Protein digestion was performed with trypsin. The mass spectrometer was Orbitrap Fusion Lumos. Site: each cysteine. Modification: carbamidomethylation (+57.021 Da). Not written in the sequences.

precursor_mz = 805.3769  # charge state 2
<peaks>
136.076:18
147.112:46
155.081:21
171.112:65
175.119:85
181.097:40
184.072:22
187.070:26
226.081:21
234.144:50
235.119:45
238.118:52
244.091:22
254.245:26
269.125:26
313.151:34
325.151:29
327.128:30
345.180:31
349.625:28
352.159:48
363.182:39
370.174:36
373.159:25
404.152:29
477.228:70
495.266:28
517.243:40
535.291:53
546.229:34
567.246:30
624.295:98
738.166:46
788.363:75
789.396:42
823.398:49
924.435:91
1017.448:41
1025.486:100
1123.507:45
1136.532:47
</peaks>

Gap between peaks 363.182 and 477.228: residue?
The two peaks differ by 114.046; this matches asparagine (N), residue mass 114.043.

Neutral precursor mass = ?
First m/z − 1.00728, then × 2: 1608.739 Da.

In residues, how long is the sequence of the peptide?
It has 16 residues.

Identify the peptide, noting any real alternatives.
1. GGGPTSQTTAQFNESK, firm

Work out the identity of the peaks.
147.112: y1 | 234.144: y2 | 363.182: y3 | 477.228: y4 | 624.295: y5 | 823.398: y7 | 924.435: y8 | 1025.486: y9 | 269.125: b4 | 370.174: b5 | 345.180: y3-H2O | 1136.532: y10-NH3 | 352.159: b5-H2O | 567.246: b7-H2O | 155.081: GP internal | 226.081: NE-H2O internal | 244.091: NE internal | 313.151: GGPT internal

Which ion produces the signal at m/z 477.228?
The peak at m/z 477.228 is y4: the last 4 residues (NESK), charge 1+.

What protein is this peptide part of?
Cleavage and polyadenylation specificity factor subunit 5 (g.7281, A0A1B6EQV4, Cuerna arida), residues 25 to 40.

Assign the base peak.
Peak m/z 1025.486 -> y9: the last 9 residues (TTAQFNESK), charge 1+.